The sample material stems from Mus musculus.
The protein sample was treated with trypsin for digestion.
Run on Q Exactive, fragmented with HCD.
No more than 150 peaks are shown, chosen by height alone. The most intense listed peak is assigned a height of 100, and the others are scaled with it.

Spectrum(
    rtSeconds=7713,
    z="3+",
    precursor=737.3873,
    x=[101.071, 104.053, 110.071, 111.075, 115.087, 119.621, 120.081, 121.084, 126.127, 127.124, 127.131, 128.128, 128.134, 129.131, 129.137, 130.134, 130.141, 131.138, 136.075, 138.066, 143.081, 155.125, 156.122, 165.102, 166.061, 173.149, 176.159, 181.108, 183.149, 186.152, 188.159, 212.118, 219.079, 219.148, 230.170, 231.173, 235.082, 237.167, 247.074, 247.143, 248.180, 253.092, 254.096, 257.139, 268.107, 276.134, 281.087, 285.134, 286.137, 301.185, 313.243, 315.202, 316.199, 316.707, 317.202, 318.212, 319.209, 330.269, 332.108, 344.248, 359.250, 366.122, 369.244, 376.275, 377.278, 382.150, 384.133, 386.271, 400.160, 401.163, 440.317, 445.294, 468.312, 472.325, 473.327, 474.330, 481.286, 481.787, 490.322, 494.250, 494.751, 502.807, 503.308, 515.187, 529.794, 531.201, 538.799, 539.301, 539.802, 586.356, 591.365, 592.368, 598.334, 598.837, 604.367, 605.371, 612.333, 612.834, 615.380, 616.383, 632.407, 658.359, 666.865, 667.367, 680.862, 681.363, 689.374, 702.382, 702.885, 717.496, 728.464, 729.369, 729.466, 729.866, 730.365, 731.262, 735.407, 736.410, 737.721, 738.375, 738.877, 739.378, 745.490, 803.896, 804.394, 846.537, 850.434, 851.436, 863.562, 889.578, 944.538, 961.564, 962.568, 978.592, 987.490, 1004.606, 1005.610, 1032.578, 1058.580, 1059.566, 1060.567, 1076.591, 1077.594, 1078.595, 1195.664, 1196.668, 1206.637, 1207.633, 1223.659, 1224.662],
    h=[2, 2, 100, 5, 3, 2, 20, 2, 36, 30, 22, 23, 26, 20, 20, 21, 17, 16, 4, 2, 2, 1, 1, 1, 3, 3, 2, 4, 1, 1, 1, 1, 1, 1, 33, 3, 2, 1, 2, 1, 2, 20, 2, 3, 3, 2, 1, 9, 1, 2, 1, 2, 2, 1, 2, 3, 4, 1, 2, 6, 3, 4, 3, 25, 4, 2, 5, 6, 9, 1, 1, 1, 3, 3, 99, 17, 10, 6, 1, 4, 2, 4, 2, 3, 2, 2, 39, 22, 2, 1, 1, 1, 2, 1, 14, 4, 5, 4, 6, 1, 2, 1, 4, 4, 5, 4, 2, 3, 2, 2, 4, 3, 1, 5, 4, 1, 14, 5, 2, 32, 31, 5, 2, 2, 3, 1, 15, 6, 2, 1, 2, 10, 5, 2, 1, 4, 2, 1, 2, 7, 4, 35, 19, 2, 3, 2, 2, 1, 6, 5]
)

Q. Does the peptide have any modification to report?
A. Yes, it is modified: a TMT 6/10/11-plex tag on the N-terminus and a TMT 6/10/11-plex tag on K14.

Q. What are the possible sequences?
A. [TMT6plex]-RVFITDDFHDMMPK[TMT6plex]
Reliability: very strong

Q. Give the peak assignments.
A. y1 376.275; y2 473.327; y2++ 237.167; y3 604.367; y4 735.407; y5 850.434; y6 987.490; y6++ 494.250; b1 386.271; b3 632.407; b3++ 316.707; b4 745.490; b5 846.537; b6 961.564; b6++ 481.286; b7 1076.591; b7++ 538.799; b8 1223.659; b8++ 612.333; b9++ 680.862; b11++ 803.896; y1-NH3 359.250; y3-H2O 586.356; b2-NH3 468.312; b3-NH3 615.380; b4-NH3 728.464; b6-NH3 944.538; b7-H2O 1058.580; b7-NH3 1059.566; b7-H2O++ 529.794; b8-NH3 1206.637; b10-H2O++ 729.369; b10-NH3++ 729.866; a4 717.496; a8 1195.664; int. DM-CO 219.079; int. VF-CO 219.148; int. DM 247.074; int. VF 247.143; int. HD 253.092; int. FH-CO 257.139; int. FH 285.134; int. TDD 332.108; int. HDM 384.133; int. DFH 400.160; int. DDFH 515.187; int. FHDM 531.201; immonium M 104.053; immonium H 110.071; immonium F 120.081; cleaved tag 230.170; reporter ion 126.127; reporter ion 127.124; reporter ion 127.131; reporter ion 128.128; reporter ion 128.134; reporter ion 129.131; reporter ion 129.137; reporter ion 130.134; reporter ion 130.141; reporter ion 131.138; immonium H isotope 111.075; immonium F isotope 121.084; cleaved tag isotope 231.173; int. HD isotope 254.096; int. FH isotope 286.137; y1 isotope 377.278; int. DFH isotope 401.163; y2 isotope 474.330; b6++ isotope 481.787; y6++ isotope 494.751; b7++ isotope 539.301; b7++ 2nd isotope 539.802; y3 isotope 605.371; b8++ isotope 612.834; b3-NH3 isotope 616.383; b9++ isotope 681.363; b4-NH3 isotope 729.466; b10-NH3++ isotope 730.365; y4 isotope 736.410; b11++ isotope 804.394; y5 isotope 851.436; b6 isotope 962.568; b7-NH3 isotope 1060.567; b7 isotope 1077.594; b7 2nd isotope 1078.595; a8 isotope 1196.668; b8-NH3 isotope 1207.633; b8 isotope 1224.662

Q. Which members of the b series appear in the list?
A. b1, b3, b4, b5, b6, b7, b8, b9 and b11.

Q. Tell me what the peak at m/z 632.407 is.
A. The ion at m/z 632.407 is b3, corresponding to the first 3 residues (RVF), charge 1+.

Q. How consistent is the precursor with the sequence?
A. Theoretical m/z = 737.3883, thus error = -1.3 ppm.

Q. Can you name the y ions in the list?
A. y1, y2, y3, y4, y5 and y6.